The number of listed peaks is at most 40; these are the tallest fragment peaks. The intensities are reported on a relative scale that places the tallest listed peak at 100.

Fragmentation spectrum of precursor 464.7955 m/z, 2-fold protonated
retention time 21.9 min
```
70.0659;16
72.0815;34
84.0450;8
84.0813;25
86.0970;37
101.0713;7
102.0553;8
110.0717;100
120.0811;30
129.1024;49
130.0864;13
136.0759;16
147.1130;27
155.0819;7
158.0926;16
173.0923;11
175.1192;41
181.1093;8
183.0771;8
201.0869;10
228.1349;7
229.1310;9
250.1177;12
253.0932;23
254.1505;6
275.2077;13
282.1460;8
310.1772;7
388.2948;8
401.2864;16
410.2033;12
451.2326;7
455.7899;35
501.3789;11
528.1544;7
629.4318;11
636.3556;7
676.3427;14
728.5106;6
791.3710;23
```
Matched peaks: y(1) (147.1130), y(2) (275.2077), y(3) (388.2948), y(4) (501.3789), y(5) (629.4318), y(6) (728.5106), b(2) (201.0869), y(1)-H2O (129.1024), y(1)-NH3 (130.0864), b(2)-H2O (183.0771), b(3)-H2O (282.1460), b(4)-H2O (410.2033), a(1) (102.0553), a(2) (173.0923), precursor-H2O 2+ (455.7899), immonium V (72.0815), immonium E-H2O (84.0450), immonium K-NH3 (84.0813), immonium L/I (86.0970), immonium Q (101.0713)
Peptide: EAVQLLKK
Confidence: firm
Theoretical neutral mass: 927.5753 Da | Precursor mass error: +1.2 ppm | Bond coverage: 6 of 7 | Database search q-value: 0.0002 | Protein: Large ribosomal subunit protein uL4 (Rpl4, Q9D8E6) | Position in protein: 166-173 | Organism: Mus musculus | Observed mass: 927.576 Da | Stretches of unproven order: E1-A2
Likely interfering peptide: HDC(cam)DLLR, 2+, precursor 464.72. Ions: y(1) (175.1192), b(2) (253.0932), y(3) (401.2864), b(4) (528.1544), y(5) (676.3427), y(6) (791.3710)

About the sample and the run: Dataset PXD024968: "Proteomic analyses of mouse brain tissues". Source species: Mus musculus. The proteins underwent trypsin digestion. MS/MS on Q Exactive HF, fragmentation by HCD.